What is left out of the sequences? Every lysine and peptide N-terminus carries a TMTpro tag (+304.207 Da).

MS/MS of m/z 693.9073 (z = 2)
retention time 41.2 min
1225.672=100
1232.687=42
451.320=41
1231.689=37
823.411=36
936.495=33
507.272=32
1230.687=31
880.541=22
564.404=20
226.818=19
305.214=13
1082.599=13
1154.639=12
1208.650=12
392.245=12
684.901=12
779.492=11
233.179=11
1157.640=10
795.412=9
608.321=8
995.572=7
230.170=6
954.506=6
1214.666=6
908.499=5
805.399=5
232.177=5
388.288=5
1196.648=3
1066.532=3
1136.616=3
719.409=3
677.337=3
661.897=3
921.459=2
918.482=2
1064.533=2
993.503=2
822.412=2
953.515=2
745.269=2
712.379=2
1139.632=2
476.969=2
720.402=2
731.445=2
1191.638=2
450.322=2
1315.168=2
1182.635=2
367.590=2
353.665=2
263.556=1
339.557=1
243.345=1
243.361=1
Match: SDTSQLK
Confidence in the match: strong, 95%
Other possibilities: none in contention
Elemental formula: C47[13C]14H105N11[15N]4O20; Calculated monoisotopic mass: 1385.8011 Da; Precursor mass error: -0.8 ppm; Matched intensity: 43%; Cleavages seen: 5 of 6; Taxon: Bdellovibrio bacteriovorus; Residues the ladder does not order: S4-Q5
Peak assignments: 451.32 is y_1, 823.41 is b_5, 936.50 is b_6, 507.27 is b_2, 880.54 is y_5, 564.40 is y_2, 305.21 is intact tag, 392.25 is b_1, 684.90 is prec-H2O++, 779.49 is y_4, 795.41 is a_5, 608.32 is b_3, 995.57 is y_6, 908.50 is a_6, 805.40 is b_5-H2O, 677.34 is b_4-H2O, 918.48 is b_6-H2O

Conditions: The sample was prepared from Bdellovibrio bacteriovorus HD100. Conditions of this sample: strain: HD100 and K-12 MG1655; material: cell pellet; genotype: wild type; medium: Ca/HEPES buffer. Digestion protease: trypsin. For these measurements the instrument was Orbitrap Fusion Lumos.